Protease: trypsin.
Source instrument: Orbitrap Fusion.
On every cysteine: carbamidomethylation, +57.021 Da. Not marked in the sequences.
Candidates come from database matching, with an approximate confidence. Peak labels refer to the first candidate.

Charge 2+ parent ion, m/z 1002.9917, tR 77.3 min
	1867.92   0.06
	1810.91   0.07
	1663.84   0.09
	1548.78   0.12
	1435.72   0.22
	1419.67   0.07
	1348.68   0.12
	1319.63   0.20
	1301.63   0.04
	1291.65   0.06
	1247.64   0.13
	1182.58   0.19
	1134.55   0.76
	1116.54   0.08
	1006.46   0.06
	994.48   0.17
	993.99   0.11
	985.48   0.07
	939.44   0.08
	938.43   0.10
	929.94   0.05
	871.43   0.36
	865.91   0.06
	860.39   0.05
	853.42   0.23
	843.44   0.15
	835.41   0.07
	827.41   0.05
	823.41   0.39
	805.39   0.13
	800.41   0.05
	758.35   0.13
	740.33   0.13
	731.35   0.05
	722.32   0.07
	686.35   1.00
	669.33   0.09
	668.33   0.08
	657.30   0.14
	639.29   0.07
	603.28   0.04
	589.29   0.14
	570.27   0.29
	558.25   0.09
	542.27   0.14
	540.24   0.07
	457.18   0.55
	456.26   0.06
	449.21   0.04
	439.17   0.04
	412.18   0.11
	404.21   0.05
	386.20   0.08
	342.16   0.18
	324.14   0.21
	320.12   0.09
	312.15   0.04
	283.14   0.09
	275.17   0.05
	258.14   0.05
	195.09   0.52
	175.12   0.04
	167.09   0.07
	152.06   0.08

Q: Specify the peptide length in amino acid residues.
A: 18 residues in total.

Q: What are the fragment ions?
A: 275.17 [y2 +QK] | 404.21 [y3 +E] | 589.29 [y5 +GQ] | 686.35 [y6 +P] | 823.41 [y7 +H] | 938.43 [y8 +D] | 1134.55 [y10 +PV] | 1247.64 [y11 +L] | 1348.68 [y12 +T] | 1435.72 [y13 +S] | 1867.92 [y17] | 195.09 [b2 +HG] | 342.16 [b3 +F] | 457.18 [b4 +D] | 570.27 [b5 +L] | 657.30 [b6 +S] | 758.35 [b7 +T] | 871.43 [b8 +L] | 1182.58 [b11 +PVD] | 1319.63 [b12 +H] | 865.91 [b16 2+] | 929.94 [b17 2+ +Q] | 258.14 [y2-NH3] | 386.20 [y3-H2O] | 668.33 [y6-H2O] | 805.39 [y7-H2O] | 1116.54 [y10-H2O] | 324.14 [b3-H2O] | 439.17 [b4-H2O] | 639.29 [b6-H2O] | 740.33 [b7-H2O] | 853.42 [b8-H2O] | 1301.63 [b12-H2O] | 167.09 [a2] | 542.27 [a5] | 843.44 [a8] | 1291.65 [a12] | 993.99 [p-H2O 2+] | 994.48 [p-NH3 2+] | 283.14 [PGQ internal] | 312.15 [PVD internal] | 320.12 [GFD internal] | 412.18 [PGQE internal] | 449.21 [PVDH internal] | 540.24 [PGQEQ internal]

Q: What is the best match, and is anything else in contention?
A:
1. HGFDLSTLPVDHPGQEQK, probability 0.99

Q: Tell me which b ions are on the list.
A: b2, b3, b4, b5, b6, b7, b8, b11, b12, b16 and b17.

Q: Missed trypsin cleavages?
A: Count: 0.

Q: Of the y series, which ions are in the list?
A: y2, y3, y5, y6, y7, y8, y10, y11, y12, y13 and y17.